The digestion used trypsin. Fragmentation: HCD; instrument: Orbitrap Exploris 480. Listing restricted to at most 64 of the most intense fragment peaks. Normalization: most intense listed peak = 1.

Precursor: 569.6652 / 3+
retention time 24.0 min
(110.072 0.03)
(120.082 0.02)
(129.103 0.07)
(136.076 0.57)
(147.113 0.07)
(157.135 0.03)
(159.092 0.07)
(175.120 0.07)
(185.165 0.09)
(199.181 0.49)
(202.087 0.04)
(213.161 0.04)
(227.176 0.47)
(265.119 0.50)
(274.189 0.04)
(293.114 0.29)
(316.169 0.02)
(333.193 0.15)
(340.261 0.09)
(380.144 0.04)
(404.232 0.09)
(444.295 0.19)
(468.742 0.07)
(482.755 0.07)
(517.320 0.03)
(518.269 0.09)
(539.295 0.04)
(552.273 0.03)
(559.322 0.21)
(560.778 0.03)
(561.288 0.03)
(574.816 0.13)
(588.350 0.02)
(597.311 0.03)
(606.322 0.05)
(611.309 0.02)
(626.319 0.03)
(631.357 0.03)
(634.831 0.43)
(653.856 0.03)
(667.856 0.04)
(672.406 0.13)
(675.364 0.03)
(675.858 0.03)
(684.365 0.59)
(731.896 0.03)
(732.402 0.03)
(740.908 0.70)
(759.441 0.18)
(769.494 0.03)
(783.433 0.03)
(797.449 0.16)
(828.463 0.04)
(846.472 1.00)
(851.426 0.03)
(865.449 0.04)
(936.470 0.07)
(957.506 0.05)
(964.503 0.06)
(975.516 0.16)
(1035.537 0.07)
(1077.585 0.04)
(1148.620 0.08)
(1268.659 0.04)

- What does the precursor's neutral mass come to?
  It comes to 1705.974 Da, via (m/z − 1.00728) × 3.

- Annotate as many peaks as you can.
  147.113: y1 +K
333.193: y2 +W
404.232: y3 +A
517.320: y4 +L
588.350: y5 +A
606.322: y11++
1268.659: y12 +G
634.831: y12++
684.365: y13++ +V
740.908: y14++ +I
797.449: y15++ +L
227.176: b2 +IL
340.261: b3 +I
129.103: y1-H2O
316.169: y2-NH3
597.311: y11-H2O++
626.319: y12-NH3++
675.364: y13-H2O++
675.858: y13-NH3++
731.896: y14-H2O++
199.181: a2
185.165: IV-CO internal
213.161: IV internal
110.072: H immonium
159.092: W immonium
732.402: y14-H2O++ isotope

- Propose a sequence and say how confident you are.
  ILIVGSGGREHALAWK (prob. 0.99)
Probable co-eluting peptide: YESSIDGLVR (2+, m/z 569.80): y1 175.120, y2 274.189, b2 293.114, b3 380.144, y4 444.295, y5 559.322, y6 672.406, y7 759.441, y8 846.472, y9 975.516